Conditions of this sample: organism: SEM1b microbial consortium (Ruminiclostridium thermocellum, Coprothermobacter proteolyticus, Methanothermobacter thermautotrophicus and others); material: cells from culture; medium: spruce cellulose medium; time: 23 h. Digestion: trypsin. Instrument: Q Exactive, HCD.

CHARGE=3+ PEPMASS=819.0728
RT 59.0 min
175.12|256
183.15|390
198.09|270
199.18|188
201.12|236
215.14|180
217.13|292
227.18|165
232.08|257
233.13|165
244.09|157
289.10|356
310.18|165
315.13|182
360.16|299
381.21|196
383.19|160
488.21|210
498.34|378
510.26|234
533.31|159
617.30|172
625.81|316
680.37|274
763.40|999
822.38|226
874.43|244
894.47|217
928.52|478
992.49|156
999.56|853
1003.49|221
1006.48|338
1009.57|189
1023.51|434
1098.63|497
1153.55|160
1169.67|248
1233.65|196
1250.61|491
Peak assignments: 310.18 [y2], 381.21 [y3], 510.26 [y4], 763.40 [y7], 1006.48 [y9], 1153.55 [y10], 1250.61 [y11], 625.81 [y11²⁺], 232.08 [b2], 289.10 [b3], 822.38 [b8], 992.49 [b10], 874.43 [y8-NH3], 617.30 [y11-NH3²⁺], 360.16 [int PFD], 383.19 [int PGVE], 488.21 [int PFDQ]
Possible peptides: {"AC(+57.02)GISGYLLGVNPFDQPGVEAYK": "99%"}
Molecular formula: C111H167N27O34S | Calculated mass: 2454.1889 Da | Mass error: +3.1 ppm | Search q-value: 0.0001 | Measured neutral mass: 2454.197 Da
Likely interfering peptide: LLDQAVAGDNIGALLR [z=2] - 175.12 [y1], 227.18 [b2], 928.52 [y9], 999.56 [y10], 1098.63 [y11], 1169.67 [y12]